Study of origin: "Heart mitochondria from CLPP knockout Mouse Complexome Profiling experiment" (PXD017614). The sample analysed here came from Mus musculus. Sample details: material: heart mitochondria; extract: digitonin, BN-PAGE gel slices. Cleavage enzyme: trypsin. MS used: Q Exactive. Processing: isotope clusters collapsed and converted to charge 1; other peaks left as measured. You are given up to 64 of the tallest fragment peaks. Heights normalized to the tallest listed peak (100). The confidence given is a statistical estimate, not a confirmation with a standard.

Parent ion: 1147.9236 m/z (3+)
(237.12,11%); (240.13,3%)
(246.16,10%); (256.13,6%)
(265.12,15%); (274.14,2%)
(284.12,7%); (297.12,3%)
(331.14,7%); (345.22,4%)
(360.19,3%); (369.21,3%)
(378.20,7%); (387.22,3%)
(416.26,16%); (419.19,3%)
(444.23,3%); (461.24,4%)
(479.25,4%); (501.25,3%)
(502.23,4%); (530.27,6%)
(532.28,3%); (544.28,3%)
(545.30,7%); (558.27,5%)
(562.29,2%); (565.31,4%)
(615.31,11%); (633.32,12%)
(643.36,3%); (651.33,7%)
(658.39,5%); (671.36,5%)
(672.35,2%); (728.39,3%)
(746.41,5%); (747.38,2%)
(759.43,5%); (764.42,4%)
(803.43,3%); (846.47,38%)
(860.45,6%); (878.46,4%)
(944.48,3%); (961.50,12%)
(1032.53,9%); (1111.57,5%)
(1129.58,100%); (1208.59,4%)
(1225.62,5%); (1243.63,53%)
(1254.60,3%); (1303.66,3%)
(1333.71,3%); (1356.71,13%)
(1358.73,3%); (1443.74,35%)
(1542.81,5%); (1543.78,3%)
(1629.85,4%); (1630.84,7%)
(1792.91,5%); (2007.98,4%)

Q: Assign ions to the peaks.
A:
mz,ion
246.16,y2 +AR
345.22,y3 +V
416.26,y4 +A
545.30,y5 +E
658.39,y6 +L
759.43,y7 +T
846.47,y8 +S
961.50,y9 +D
1032.53,y10 +A
1129.58,y11 +P
1243.63,y12 +N
1356.71,y13 +L
1443.74,y14 +S
1542.81,y15 +V
1629.85,y16 +S
1792.91,y17 +Y
2007.98,y20 +GSA
265.12,b2 +TY
378.20,b3 +I
479.25,b4 +T
651.33,b6 +TA
764.42,b7 +L
878.46,b9 +GG
1208.59,b12 +IC[+57.0215]G
1111.57,y11-18
1225.62,y12-18
360.19,b3-18
461.24,b4-18
562.29,b5-18
633.32,b6-18
746.41,b7-18
803.43,b8-18
860.45,b9-18
1303.66,b13-18
237.12,a2
256.13,int TTA-18
274.14,int TTA
284.12,int PAD
331.14,int GIC[+57.0215]
387.22,int ITTA
444.23,int IC[+57.0215]GI

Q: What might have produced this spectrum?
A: TYITTALGGIC[+57.0215]GIIGSAYSVSLNPADSTLEAVAR
Assignment confidence: 0.99
Other candidates: none

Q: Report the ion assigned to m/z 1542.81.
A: m/z 1542.81: y15, the last 15 residues (VSLNPADSTLEAVAR), charge 1+.

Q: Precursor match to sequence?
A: The calculated m/z equals 1147.9239; accordingly, the error equals -0.2 ppm.

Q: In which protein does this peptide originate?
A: NADH dehydrogenase [ubiquinone] 1 alpha subcomplex subunit 11 (Ndufa11, G5E814), residues 24 to 57.